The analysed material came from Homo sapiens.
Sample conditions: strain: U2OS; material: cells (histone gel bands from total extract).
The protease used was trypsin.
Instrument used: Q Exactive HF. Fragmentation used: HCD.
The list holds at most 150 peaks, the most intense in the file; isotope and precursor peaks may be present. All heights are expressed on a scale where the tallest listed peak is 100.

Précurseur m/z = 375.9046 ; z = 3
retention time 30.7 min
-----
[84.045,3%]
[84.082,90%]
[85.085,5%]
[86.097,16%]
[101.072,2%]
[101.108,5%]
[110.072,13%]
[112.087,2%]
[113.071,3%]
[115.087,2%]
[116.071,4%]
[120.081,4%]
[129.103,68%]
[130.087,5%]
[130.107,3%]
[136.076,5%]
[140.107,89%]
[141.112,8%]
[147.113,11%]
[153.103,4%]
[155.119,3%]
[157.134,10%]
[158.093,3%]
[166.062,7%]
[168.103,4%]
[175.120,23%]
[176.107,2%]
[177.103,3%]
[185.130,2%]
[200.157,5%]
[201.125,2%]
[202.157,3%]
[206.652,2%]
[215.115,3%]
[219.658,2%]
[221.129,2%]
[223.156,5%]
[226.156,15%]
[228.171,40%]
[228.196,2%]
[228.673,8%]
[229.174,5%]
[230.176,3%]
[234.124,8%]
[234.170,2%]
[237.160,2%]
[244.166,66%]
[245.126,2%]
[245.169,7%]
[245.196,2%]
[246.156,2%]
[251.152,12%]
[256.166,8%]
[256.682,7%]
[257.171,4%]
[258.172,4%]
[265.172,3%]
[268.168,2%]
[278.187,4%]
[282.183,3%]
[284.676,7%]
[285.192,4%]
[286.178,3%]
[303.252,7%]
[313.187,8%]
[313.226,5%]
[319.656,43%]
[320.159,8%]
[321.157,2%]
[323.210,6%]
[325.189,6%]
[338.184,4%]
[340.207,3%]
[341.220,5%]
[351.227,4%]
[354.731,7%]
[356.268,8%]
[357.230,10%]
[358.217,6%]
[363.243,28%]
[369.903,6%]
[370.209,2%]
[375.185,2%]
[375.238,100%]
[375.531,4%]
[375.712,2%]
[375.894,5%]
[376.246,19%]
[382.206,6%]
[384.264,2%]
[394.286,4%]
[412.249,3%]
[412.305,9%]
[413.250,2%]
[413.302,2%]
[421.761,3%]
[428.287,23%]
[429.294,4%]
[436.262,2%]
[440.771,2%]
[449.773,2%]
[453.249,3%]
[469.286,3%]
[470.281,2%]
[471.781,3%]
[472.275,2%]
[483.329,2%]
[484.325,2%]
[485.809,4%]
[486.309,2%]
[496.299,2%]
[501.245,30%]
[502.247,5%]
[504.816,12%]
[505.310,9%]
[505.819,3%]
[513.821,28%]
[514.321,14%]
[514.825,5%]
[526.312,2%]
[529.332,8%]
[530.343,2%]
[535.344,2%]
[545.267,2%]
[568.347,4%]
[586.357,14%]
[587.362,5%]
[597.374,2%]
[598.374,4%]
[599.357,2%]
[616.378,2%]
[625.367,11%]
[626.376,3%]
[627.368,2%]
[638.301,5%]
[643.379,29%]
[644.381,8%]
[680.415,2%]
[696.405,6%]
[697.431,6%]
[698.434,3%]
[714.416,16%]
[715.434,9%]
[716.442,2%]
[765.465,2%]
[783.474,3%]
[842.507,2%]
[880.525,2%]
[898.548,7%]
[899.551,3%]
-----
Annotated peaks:
147.11 y1
244.17 y2
428.29 y3
529.33 y4
265.17 y4²⁺
586.36 y5
643.38 y6
714.42 y7
449.77 y8²⁺
513.82 y9²⁺
228.17 b2
206.65 b3²⁺
483.33 b4
597.37 b6
129.10 y1-H2O
130.09 y1-NH3
226.16 y2-H2O
256.17 y4-H2O²⁺
568.35 y5-H2O
284.68 y5-H2O²⁺
625.37 y6-H2O
313.19 y6-H2O²⁺
696.41 y7-H2O
880.53 y8-H2O
440.77 y8-H2O²⁺
504.82 y9-H2O²⁺
505.31 y9-NH3²⁺
394.29 b3-H2O
680.42 b7-H2O
369.90 parent-H2O³⁺
370.21 internal-K[+56.0262]AGG
384.26 internal-KK[+56.0262]A
84.08 imm K-NH3
101.11 imm K
85.09 imm K-NH3+i
130.11 y1-H2O+i
229.17 b2+i
245.17 y2+i
429.29 y3+i
514.32 y9²⁺+i
514.83 y9²⁺+2i
587.36 y5+i
626.38 y6-H2O+i
644.38 y6+i
Leading candidate: VKK[+56.0262]AGGTK[+56.0262]PK - fairly high, 85% or VK[+56.0262]KAGGTK[+56.0262]PK - very low, 5%
Too few site-determining ions to place the modification firmly.
Modifications: propionylation on K3 and propionylation on K8
Molecular formula: C51H92N14O14
Theoretical neutral mass: 1124.6917 Da
Precursor error: +0.2 ppm
Explained intensity: 44%
Cleavages seen: 9 of 9
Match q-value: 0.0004
Protein: Histone H1.2 (H1-2, P16403)
Protein positions: 120-129
Observed mass: 1124.692 Da